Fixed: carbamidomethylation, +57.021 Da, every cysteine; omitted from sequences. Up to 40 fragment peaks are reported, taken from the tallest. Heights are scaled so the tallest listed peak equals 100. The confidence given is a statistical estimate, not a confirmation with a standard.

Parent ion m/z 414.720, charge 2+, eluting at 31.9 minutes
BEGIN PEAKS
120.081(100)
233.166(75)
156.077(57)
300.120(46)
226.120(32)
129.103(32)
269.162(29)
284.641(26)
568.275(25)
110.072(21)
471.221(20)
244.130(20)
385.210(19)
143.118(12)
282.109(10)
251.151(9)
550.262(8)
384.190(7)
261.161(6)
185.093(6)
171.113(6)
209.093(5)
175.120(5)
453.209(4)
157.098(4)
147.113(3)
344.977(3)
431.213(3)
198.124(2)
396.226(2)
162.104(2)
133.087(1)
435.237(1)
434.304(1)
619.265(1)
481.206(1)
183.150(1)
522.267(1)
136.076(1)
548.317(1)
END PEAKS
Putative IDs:
1. FLPSDLH | 0.90
Modifications: none
Monoisotopic mass: 827.4178 Da
Measured neutral mass: 827.425 Da
Order taken from the database: F1-L2
Annotated peaks: immonium F 120.08, a2 233.17, y1 156.08, internal PSD 300.12, y2 269.16, y5^2+ 284.64, y5 568.28, immonium H 110.07, y4 471.22, internal PSD-H2O 282.11, y2-H2O 251.15, y5-H2O 550.26, y3 384.19, b2 261.16, internal PS 185.09, y4-H2O 453.21, internal PS-CO 157.10

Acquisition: In terms of species, the sample is from Homo sapiens. Fragmentation | HCD.